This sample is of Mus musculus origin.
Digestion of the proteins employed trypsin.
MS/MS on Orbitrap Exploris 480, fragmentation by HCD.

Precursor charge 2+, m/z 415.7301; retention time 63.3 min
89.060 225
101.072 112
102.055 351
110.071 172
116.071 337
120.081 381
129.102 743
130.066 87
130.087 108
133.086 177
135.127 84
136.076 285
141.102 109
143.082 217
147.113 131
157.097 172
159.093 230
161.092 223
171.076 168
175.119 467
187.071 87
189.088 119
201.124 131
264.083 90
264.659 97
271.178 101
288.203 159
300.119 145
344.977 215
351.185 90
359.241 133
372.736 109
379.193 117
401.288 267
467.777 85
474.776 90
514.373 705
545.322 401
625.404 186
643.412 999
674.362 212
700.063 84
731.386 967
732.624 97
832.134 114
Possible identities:
- VGEWAIR - 0.99
Mods: none
Elemental formula: C38H59N11O10
Matched intensity: 37%
Protein: Phospholipid-transporting ATPase ABCA1 (Abca1, P41233)
Location: 2024-2030
Observed mass: 829.446 Da
Peak identities:
- 731.386: y(6)
- 129.102: a(2)
- 175.119: y(1)
- 545.322: y(4)
- 102.055: imm. E
- 159.093: imm. W
- 674.362: y(5)
- 157.097: b(2)
- 288.203: y(2)
- 359.241: y(3)
- 271.178: y(2)-NH3